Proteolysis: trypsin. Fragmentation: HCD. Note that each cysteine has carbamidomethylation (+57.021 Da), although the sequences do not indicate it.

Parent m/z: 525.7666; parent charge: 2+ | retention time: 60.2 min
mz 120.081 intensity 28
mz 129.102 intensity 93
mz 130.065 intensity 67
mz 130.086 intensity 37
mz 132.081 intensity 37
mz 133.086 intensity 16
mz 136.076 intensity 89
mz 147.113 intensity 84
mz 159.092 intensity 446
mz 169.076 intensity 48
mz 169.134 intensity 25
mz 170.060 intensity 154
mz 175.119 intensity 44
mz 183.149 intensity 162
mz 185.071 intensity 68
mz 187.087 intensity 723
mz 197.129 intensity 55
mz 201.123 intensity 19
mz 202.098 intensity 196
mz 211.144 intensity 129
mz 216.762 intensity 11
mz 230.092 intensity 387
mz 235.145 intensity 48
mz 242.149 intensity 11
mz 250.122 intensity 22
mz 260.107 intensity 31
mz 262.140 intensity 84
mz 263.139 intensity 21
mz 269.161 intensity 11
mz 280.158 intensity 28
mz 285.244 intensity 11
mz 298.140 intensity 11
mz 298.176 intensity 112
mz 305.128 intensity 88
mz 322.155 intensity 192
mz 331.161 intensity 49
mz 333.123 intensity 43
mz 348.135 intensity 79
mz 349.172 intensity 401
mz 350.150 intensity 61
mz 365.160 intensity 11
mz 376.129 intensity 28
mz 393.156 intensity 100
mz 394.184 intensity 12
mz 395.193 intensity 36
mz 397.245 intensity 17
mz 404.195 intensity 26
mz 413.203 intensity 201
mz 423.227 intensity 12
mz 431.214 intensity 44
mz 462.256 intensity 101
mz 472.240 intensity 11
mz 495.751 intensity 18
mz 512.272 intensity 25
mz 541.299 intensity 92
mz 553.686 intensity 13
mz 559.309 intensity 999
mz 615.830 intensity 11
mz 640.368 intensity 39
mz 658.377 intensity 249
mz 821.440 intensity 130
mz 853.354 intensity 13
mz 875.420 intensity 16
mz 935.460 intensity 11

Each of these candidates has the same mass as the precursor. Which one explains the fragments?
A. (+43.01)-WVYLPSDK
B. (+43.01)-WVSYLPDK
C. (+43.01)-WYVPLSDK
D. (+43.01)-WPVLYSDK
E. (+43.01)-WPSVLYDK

Answer C: (+43.01)-WYVPLSDK. The counts of b and y ions that match are 7 for A, 4 for B, 10 for C, 5 for D and 4 for E.

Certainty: high, 99%
Peaks accounted for: y1-H2O+ = 129.102, y1-NH3+ = 130.086, Imm-Y = 136.076, y1+ = 147.113, Imm-W = 159.092, int(VP-CO) = 169.134, int(PL-CO) = 183.149, int(VP) = 197.129, int(LS) = 201.123, a1+ = 202.098, int(PL) = 211.144, b1+ = 230.092, int(YV-CO) = 235.145, y2+ = 262.140, int(YV) = 263.139, y5++ = 280.158, int(PLS) = 298.176, y3-H2O+ = 331.161, y3+ = 349.172, a2+ = 365.160, b2+ = 393.156, int(VPLS) = 397.245, int(PLSD) = 413.203, y4+ = 462.256, y5-H2O+ = 541.299, y5+ = 559.309, y6-H2O+ = 640.368, y6+ = 658.377, y7+ = 821.440